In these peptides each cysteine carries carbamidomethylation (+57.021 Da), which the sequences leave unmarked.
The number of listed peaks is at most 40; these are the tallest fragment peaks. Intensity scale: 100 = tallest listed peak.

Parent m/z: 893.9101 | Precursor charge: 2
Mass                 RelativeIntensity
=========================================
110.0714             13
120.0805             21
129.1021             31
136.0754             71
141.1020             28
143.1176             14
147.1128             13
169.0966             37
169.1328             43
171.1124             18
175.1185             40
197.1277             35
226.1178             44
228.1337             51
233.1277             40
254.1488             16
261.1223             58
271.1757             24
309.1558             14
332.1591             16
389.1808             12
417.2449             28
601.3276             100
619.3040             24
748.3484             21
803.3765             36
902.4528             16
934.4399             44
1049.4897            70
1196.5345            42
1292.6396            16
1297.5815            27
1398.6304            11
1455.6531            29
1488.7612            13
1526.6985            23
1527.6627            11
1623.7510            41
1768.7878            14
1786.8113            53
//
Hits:
* YPAGTTFDSVESDLER: 0.99
PTMs: none; Theoretical neutral mass: 1785.8057 Da; Error: -0.0 ppm; Explained intensity: 59%; Cleavages seen: 11 of 15; Precursor neutral mass: 1785.806 Da
Peaks accounted for: Imm-F (120.08), Imm-Y (136.08), internal-PA-CO (141.10), internal-PA (169.10), y1+ (175.12), internal-PAG (226.12), a2+ (233.13), b2+ (261.12), b3+ (332.16), b4+ (389.18), y3+ (417.24), y5+ (619.30), y6+ (748.35), y15-H2O++ (803.38), y8+ (934.44), y10+ (1196.53), y11+ (1297.58), y12+ (1398.63), y13+ (1455.65), y14+ (1526.70), y15+ (1623.75), prec+ (1786.81)

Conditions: enzyme=trypsin. MS used: Q Exactive. Fragments with a clear isotope pattern were recalculated as singly charged ions.